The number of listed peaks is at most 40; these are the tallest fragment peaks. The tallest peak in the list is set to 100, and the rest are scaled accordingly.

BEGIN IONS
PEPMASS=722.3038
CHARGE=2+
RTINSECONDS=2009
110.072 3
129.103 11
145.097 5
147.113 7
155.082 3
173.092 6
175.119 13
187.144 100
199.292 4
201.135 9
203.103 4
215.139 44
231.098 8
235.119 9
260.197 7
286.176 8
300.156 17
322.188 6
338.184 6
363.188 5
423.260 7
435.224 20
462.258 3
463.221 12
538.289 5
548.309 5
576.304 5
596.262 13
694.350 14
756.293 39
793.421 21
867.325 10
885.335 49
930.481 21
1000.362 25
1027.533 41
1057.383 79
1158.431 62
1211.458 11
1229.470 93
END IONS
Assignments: 187.14 is a2; 1229.47 is y10; 1057.38 is y8; 1158.43 is y9; 885.34 is y6; 215.14 is b2; 756.29 is y5; 1000.36 is y7; 596.26 is y4; 175.12 is y1; 1211.46 is y10-H2O; 867.33 is y6-H2O; 286.18 is b3; 322.19 is y2; 173.09 is int. AT; 145.10 is int. AT-CO; 155.08 is int. AT-H2O
Candidate: TLATGDEC(+57.02)C(+57.02)NFR (prob. 99%)
Modifications: carbamidomethylation on C8 and carbamidomethylation on C9
Chemical formula: C57H90N18O22S2
Calculated monoisotopic mass: 1442.5918 Da
Matched intensity: 70%
Bond coverage: 9 of 11
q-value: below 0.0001
Source protein: Uncharacterized protein (FUT82_00345, A0A0B7GWF0)
Location: 197-208
Precursor neutral mass: 1442.593 Da

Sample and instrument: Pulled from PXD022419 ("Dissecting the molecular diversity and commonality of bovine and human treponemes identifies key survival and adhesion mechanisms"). Experimental condition: organism: Treponema phagedenis; material: cell pellet. Digested with trypsin. Analysis was carried out on Q Exactive.